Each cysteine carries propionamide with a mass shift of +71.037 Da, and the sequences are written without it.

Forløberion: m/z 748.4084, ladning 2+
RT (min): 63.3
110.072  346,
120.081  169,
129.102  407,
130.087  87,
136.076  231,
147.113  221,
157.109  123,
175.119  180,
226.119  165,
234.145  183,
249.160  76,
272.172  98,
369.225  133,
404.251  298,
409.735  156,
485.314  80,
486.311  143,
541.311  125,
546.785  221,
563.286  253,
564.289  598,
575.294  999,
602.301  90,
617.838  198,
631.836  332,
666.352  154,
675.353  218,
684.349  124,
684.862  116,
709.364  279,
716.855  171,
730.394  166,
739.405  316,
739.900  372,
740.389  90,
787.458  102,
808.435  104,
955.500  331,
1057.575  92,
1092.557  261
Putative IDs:
  RPPSVGDVFHGISK - 0.99
Formula: C67H106N20O19; Matched intensity: 62%; Backbone bonds with an ion: 7 of 13; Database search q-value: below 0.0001; From protein: Protein FAM193A (FAM193A, P78312); Protein's organism: Homo sapiens; Measured neutral mass: 1494.802 Da
Peak labels: 110.072: imm(H); 120.081: imm(F); 129.102: y1-H2O; 130.087: y1-NH3; 147.113: y1; 234.145: y2; 404.251: y4; 541.311: y5; 546.785: b10++; 575.294: b11++; 631.836: b12++; 666.352: b13-H2O++; 675.353: b13++; 709.364: b7; 739.405: parent-H2O++; 739.900: parent-NH3++; 808.435: b8; 955.500: b9; 1092.557: b10

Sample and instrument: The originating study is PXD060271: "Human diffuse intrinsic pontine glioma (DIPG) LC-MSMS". The sample was sourced from Homo sapiens. Proteins were subjected to digestion with trypsin. Spectra were recorded on Q Exactive HF using HCD fragmentation.